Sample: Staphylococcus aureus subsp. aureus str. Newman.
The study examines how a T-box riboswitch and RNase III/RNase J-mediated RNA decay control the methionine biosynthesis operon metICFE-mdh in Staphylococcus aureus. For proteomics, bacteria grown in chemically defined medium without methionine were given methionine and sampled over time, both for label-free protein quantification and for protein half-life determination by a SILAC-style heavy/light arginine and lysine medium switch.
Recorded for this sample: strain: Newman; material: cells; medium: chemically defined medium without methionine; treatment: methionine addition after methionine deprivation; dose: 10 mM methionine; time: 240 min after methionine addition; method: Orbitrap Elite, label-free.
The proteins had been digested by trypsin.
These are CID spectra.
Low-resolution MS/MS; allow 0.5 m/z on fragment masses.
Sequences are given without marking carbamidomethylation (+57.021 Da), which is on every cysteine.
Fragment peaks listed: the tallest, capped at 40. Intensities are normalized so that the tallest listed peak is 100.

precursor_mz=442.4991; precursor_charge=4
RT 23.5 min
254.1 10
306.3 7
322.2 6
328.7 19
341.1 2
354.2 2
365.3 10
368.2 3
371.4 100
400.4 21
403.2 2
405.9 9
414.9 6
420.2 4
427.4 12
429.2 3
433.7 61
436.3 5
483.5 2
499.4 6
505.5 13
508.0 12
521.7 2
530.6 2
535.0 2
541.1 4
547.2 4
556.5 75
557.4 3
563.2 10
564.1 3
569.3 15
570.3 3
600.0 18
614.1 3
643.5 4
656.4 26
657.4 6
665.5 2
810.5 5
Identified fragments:
mz,ion
254.1,b2
328.7,b6(2+)
341.1,b3
371.4,y10(3+)
400.4,y11(3+)
405.9,y8-18(2+)
414.9,y8(2+)
420.2,b4-18
427.4,y4-18
505.5,y14(3+)
508.0,y9(2+)
556.5,y10(2+)
563.2,b10(2+)
569.3,b5
570.3,b5 13C
600.0,y11(2+)
643.5,y6
656.4,b6
657.4,b6 13C
665.5,y12(2+)
Candidate: RPSPMSPWGKPTLGKK [99%]
PTMs: none; Molecular formula: C80H131N23O20S; Theoretical neutral mass: 1765.9661 Da; Matched intensity: 73%; Bond coverage: 8 of 15; Source protein: Large ribosomal subunit protein uL2 (rplB, A6QJ89); Position in protein: 243-258; Termini: one end was not made by the enzyme; Order taken from the database: R1-P2, G9-K10, P11-K16